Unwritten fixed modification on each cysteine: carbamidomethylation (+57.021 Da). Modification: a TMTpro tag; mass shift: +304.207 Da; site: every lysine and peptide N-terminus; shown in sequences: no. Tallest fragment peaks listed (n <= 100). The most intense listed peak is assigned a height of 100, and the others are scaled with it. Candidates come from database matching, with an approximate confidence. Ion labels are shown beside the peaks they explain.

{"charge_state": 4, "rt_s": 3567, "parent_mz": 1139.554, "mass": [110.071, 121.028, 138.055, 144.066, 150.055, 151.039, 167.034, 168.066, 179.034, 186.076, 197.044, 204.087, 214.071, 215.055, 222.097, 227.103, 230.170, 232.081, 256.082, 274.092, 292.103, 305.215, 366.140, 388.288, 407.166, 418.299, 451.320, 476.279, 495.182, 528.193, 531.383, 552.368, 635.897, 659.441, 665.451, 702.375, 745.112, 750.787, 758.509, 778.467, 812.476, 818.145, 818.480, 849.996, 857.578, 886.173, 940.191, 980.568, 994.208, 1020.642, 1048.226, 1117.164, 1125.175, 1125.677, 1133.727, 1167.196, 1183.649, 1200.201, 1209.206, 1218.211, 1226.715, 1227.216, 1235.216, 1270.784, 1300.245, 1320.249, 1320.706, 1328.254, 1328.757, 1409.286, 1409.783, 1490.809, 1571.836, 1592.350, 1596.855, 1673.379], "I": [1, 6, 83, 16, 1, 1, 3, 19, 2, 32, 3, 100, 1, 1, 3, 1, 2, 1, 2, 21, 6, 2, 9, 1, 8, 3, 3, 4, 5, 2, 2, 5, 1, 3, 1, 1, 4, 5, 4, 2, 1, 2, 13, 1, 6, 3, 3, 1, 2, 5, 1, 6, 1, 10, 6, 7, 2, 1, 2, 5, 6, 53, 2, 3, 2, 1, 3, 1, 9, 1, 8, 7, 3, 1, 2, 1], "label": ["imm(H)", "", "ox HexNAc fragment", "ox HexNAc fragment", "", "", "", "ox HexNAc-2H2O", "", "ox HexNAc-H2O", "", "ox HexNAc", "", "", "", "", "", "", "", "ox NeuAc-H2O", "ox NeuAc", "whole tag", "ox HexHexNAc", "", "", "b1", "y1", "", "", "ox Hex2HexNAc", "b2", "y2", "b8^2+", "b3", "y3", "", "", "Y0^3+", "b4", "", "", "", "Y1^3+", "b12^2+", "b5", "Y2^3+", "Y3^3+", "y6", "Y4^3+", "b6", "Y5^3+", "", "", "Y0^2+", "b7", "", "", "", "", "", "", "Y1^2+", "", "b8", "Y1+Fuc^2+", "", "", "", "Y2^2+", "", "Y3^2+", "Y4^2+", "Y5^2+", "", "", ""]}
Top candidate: LLQVVYLHSNN(HexNAc6Hex4Fuc1NeuAc1)ITK via the M+1 peak 0.90
Chemical formula: C180[13C]14H319N29[15N]4O89 | Monoisotopic mass: 4553.1801 Da | Explained intensity: 82% | Source protein: Biglycan (BGN, P21810) | Protein positions: 301-314 | Taxon: Homo sapiens | Measured neutral mass: 4554.187 Da (M+1 peak) | Order not shown by the fragments: S9-N11

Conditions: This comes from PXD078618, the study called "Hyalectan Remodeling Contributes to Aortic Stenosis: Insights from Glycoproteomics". The material is from Homo sapiens. Recorded for this sample: material: aortic valve leaflet; extract: guanidine HCl extract, glycopeptide enriched (HILIC-Z); multiplexed groups: control valve, noncalcified and calcified regions of diseased valve, pooled reference. The digest was prepared with trypsin. Acquisition details: instrument Orbitrap Ascend, fragmentation HCD.